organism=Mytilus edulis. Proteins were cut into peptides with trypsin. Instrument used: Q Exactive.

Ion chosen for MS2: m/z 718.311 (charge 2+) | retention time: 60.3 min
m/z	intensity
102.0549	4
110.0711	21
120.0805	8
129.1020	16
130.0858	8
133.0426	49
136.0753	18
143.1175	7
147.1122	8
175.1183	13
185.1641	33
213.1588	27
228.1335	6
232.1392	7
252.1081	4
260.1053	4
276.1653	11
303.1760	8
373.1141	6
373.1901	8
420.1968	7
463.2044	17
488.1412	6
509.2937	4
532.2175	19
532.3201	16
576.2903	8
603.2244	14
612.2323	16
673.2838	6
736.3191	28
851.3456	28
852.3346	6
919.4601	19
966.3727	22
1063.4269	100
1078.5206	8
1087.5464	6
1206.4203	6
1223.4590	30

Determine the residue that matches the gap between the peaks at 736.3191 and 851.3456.
The match is aspartate (D): gap 115.0265, residue mass 115.0269.

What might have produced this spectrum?
#1 IVC(+57.02)PDDC(+57.02)LC(+57.02)AGR: confident, 99%

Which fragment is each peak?
133.04	imm C(cam)
175.12	y1
185.16	a2
213.16	b2
232.14	y2
260.11	internal VC(+57.02)
303.18	y3
373.11	internal C(+57.02)PD
373.19	b3
463.20	y4
488.14	internal C(+57.02)PDD
532.22	y9 2+
576.29	y5
603.22	y10-H2O 2+
612.23	y10 2+
736.32	y6
851.35	y7
966.37	y8
1063.43	y9
1206.42	y10-NH3
1223.46	y10

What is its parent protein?
Uncharacterized protein (MEDL_62856, A0A8S3V091), residues 23 to 34.